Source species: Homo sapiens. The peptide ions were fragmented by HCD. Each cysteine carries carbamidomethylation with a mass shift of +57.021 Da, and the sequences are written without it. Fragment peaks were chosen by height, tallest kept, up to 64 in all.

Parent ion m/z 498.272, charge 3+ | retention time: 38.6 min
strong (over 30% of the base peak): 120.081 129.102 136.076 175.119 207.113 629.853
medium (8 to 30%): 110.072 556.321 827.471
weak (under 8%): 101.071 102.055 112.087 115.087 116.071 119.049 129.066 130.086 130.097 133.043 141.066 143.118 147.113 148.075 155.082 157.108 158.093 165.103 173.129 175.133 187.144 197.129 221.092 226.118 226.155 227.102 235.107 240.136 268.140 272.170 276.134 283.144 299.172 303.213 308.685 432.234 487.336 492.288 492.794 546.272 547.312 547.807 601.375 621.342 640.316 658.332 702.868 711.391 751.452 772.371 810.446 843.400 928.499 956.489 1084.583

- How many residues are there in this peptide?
  It contains 12 residues.

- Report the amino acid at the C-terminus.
  Arginine (R).

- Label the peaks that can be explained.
  175.119: y1, 303.213: y2, 487.336: y4, 601.375: y5, 827.471: y7, 492.288: y8²⁺, 556.321: y9²⁺, 629.853: y10²⁺, 711.391: y11²⁺, 235.107: b2, 157.108: y1-H2O, 158.093: y1-NH3, 810.446: y7-NH3, 547.312: y9-H2O²⁺, 547.807: y9-NH3²⁺, 621.342: y10-NH3²⁺, 702.868: y11-NH3²⁺, 207.113: a2, 227.102: internal PE, 276.134: internal FQ, 299.172: internal NAL, 432.234: internal FQR, 101.071: imm(Q), 102.055: imm(E), 112.087: imm(R-NH3), 120.081: imm(F), 136.076: imm(Y), 492.794: y8²⁺ M+1

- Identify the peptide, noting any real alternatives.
  * AYFQRPENALKR 0.99

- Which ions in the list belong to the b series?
  b2.